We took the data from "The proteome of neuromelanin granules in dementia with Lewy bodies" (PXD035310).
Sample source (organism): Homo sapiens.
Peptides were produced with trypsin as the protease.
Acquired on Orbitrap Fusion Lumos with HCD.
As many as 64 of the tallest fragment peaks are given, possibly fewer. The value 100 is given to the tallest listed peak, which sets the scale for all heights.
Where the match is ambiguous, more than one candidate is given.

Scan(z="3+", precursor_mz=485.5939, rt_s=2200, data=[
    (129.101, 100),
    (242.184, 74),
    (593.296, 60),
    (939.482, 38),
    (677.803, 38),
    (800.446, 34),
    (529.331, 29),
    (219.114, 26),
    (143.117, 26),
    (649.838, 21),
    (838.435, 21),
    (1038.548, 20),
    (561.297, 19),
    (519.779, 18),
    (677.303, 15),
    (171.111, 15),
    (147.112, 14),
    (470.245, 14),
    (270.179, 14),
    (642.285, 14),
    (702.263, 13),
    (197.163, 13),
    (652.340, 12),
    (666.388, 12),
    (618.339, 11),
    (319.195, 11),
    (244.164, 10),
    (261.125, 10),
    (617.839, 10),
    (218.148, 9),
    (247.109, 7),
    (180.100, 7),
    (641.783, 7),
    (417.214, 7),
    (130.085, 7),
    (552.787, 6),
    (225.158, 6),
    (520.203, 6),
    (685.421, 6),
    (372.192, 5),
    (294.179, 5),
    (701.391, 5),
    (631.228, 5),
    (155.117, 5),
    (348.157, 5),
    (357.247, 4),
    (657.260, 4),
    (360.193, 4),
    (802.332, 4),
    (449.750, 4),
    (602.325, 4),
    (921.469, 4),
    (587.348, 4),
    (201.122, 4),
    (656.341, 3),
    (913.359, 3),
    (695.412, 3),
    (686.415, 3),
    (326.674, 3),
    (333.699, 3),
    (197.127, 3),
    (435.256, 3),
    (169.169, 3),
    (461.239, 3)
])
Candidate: (+57.02)-VIM(+15.99)VTGDHPITAK (leaning)
Neutral mass: 1453.760 Da
Explained peaks: 129.10 is a1; 130.09 is y1-NH3; 147.11 is y1; 201.12 is y2-NH3; 218.15 is y2; 219.11 is internal-M(+15.99)V-CO; 242.18 is a2; 247.11 is internal-M(+15.99)V; 261.13 is internal-IM(+15.99); 270.18 is b2; 319.20 is y3; 333.70 is y6 2+; 348.16 is internal-M(+15.99)VT; 360.19 is internal-IM(+15.99)V; 417.21 is b3; 461.24 is y9-H2O 2+; 470.25 is y9 2+; 519.78 is y10 2+; 529.33 is y5; 561.30 is y11-CH4SO 2+; 593.30 is y11 2+; 617.84 is y12-CH4SO 2+; 618.34 is y12-CH4SO 2+ isotope; 649.84 is y12 2+; 656.34 is b6-H2O; 666.39 is y6; 838.44 is y8; 921.47 is y9-H2O; 939.48 is y9; 1038.55 is y10